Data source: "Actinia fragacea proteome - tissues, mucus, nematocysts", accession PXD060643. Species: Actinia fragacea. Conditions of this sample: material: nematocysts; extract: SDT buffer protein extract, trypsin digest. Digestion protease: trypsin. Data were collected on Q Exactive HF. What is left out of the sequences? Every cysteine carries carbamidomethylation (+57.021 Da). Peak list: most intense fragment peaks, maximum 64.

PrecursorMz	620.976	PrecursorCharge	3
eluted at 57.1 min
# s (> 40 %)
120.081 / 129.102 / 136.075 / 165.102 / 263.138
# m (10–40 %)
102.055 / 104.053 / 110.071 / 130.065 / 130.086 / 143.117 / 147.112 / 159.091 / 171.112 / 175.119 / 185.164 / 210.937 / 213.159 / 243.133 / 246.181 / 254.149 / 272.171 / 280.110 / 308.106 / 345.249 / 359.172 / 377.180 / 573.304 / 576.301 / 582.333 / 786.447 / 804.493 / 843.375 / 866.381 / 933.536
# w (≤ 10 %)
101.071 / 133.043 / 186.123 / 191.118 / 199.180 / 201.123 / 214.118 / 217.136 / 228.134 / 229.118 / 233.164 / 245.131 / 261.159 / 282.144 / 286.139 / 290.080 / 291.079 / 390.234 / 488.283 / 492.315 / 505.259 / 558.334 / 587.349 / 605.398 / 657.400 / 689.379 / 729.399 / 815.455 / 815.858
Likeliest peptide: VHQYWELTDIADGSVK
Assignment confidence: very likely, 90%
Share of listed intensity explained: 26%; Cleavages seen: 7 of 15; From protein: Uncharacterized protein LOC116306062 (LOC116306062, A0A6P8IXQ1); Location: 128-143
Identified fragments:
y1 +K 147.112
y2 +V 246.181
y4 +GS 390.234
y5 +D 505.259
y6 +A 576.301
y7 +I 689.379
b6 843.375
y1-18 129.102
y1-17 130.086
imm(Q) 101.071
imm(E) 102.055
imm(H) 110.071
imm(Y) 136.075
imm(W) 159.091